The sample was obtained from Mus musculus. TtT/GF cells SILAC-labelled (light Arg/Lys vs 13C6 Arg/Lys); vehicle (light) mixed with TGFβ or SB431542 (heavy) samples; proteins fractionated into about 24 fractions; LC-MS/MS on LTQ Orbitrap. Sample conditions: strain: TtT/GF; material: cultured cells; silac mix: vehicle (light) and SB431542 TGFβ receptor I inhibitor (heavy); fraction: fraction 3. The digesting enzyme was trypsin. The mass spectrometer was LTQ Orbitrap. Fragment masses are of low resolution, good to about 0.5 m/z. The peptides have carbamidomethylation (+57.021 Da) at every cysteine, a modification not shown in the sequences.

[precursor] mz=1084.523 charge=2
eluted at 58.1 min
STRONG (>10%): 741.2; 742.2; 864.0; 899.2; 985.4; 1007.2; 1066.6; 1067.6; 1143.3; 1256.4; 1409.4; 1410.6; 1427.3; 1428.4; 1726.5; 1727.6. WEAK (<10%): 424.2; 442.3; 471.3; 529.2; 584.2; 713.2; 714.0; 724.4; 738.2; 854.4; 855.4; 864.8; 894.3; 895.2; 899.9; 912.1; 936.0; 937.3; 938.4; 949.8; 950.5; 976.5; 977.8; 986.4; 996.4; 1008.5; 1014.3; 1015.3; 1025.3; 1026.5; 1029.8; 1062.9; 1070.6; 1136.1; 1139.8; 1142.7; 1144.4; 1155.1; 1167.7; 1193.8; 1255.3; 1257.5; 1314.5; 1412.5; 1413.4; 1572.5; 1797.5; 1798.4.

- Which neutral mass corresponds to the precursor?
  That works out to 2167.031 Da: (m/z − 1.00728) × 2.

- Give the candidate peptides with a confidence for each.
  VVATAPGCGVIECIPDCTSR(+6.02)
Confidence in the match: 0.99

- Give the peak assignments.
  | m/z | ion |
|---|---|
| 529.2 | y4 |
| 741.2 | y6 |
| 854.4 | y7 |
| 1014.3 | y8 |
| 1143.3 | y9 |
| 1256.4 | y10 |
| 1412.5 | y12 |
| 1726.5 | y15 |
| 864.0 | y15^2 |
| 1797.5 | y16 |
| 899.2 | y16^2 |
| 949.8 | y17^2 |
| 985.4 | y18^2 |
| 442.3 | b5 |
| 912.1 | b10 |
| 1025.3 | b11 |
| 1314.5 | b13 |
| 724.4 | y6-17 |
| 976.5 | y18-18^2 |
| 424.2 | b5-18 |
| 894.3 | b10-18 |
| 1007.2 | b11-18 |
| 1409.4 | b14-18 |
| 742.2 | y6+i |
| 855.4 | y7+i |
| 895.2 | b10-18+i |
| 1015.3 | y8+i |
| 1144.4 | y9+i |
| 1257.5 | y10+i |
| 1410.6 | b14-18+i |
| 1413.4 | y12+i |
| 1727.6 | y15+i |
| 1798.4 | y16+i |

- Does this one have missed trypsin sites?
  The peptide contains none.

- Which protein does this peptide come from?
  Phosphatidylinositol 4-kinase alpha (Pi4ka, E9Q3L2), residues 1889 to 1908.

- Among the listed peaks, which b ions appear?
  b5, b10, b11 and b13.